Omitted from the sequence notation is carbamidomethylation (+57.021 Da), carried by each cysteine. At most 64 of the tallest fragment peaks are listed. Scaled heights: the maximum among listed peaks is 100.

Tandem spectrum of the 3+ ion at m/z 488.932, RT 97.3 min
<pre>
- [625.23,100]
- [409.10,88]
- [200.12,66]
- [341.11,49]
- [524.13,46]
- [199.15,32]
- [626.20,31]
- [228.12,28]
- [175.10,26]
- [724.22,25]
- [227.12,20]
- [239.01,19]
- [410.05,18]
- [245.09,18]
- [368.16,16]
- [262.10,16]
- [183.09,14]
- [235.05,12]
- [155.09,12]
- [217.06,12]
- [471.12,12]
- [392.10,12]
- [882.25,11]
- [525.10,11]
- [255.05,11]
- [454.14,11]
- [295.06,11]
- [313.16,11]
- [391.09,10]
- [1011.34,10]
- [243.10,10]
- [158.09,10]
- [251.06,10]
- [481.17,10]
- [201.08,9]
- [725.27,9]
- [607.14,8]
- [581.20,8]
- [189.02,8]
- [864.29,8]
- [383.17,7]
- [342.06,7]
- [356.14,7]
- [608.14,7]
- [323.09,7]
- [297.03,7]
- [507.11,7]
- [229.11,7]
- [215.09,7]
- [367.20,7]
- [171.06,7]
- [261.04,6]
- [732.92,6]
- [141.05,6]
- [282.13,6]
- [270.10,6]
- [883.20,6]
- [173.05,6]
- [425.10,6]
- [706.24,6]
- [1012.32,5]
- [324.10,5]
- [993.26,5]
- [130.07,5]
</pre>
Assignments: 175.10 y1+; 262.10 y2+; 409.10 y3+; 524.13 y4+; 625.23 y5+; 724.22 y6+; 882.25 y8+; 1011.34 y9+; 228.12 b2+; 341.11 b3+; 454.14 b4+; 471.12 b9++; 245.09 y2-NH3+; 391.09 y3-H2O+; 392.10 y3-NH3+; 507.11 y4-NH3+; 607.14 y5-H2O+; 706.24 y6-H2O+; 864.29 y8-H2O+; 323.09 b3-H2O+; 200.12 a2+; 313.16 a3+ or y5++; 410.05 y3+ isotope; 525.10 y4+ isotope; 626.20 y5+ isotope; 725.27 y6+ isotope; 883.20 y8+ isotope; 1012.32 y9+ isotope
Best match: NLLIQ(+0.98)SAVTDFSR
Estimated probability: 90%
Modified residues: deamidation on Q5
Molecular formula: C64H105N17O22
Precursor neutral mass: 1463.774 Da

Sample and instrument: Species listed for the study: Vibrio cholerae O1 biovar El Tor str. N16961 and Vibrio phage ICP1_2006_E. The study asks whether the phage satellite PLE11 builds hybrid tails from its own and ICP1 phage tail proteins. Purified virions from ICP1 infection of PLE-negative Vibrio cholerae (ICP1 virions) and of PLE11-positive V. cholerae (PLE11 virions) were analysed by gel-based proteomics to find their structural protein composition. Experimental condition: strain: ICP1_2006_Dha_E deltaCRISPR deltacas2-3; material: purified ICP1 virions; genotype: PLE-negative host; treatment: infection with ICP1_2006_Dha_E deltaCRISPR deltacas2-3 at MOI 2.5. The peptides come from proteins digested with trypsin. The spectra come from Orbitrap Fusion Lumos, and fragmentation was by HCD. Low-resolution MS/MS; allow 0.5 m/z on fragment masses.